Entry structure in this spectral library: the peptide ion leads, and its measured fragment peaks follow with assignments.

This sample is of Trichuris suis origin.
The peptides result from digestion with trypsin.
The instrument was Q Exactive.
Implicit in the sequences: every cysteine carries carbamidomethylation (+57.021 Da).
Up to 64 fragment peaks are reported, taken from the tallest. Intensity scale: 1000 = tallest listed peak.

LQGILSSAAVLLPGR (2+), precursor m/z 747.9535
[104.053, 84]  [110.072, 314]  [120.081, 510]  [129.102, 417]
[130.065, 86]  [130.086, 86]  [131.118, 253]  [136.076, 341]
[138.055, 76]  [143.118, 64](int. GI-CO)  [147.113, 148]  [155.082, 66](int. PG)
[159.092, 193]  [171.113, 92](int. GI)  [175.119, 238](y1)  [183.113, 70](int. LS-H2O)
[183.149, 67](int. LP-CO)  [185.165, 113]  [186.088, 93](int. QG)  [199.071, 90]
[201.124, 135](int. LS)  [211.144, 58](int. LP)  [217.082, 90]  [217.137, 83]
[223.156, 54]  [225.123, 140](b2-NH3)  [233.165, 53]  [235.120, 293]
[242.150, 609](b2)  [244.166, 70]  [245.132, 104]  [251.151, 88]
[254.151, 66]  [282.146, 83](b3-NH3)  [284.197, 75](int. GIL)  [299.171, 845](b3)
[312.158, 345]  [326.182, 155]  [329.193, 563](y3)  [330.163, 165]
[348.204, 73]  [367.191, 55]  [367.241, 123]  [384.261, 237](a4)
[395.228, 73](b4-NH3)  [412.256, 182](b4)  [423.236, 371]  [442.278, 272](y4)
[443.195, 94]  [529.300, 63]  [555.363, 235](y5)  [634.328, 82]
[654.436, 178](y6)  [725.466, 283](y7)  [796.501, 251](y8)  [814.456, 112]
[822.448, 147]  [846.486, 70]  [883.536, 438](y9)  [921.505, 81]
[970.569, 984](y10)  [1083.653, 1000](y11)  [1196.732, 91](y12)  [1253.756, 750](y13)
ID confidence: 0.99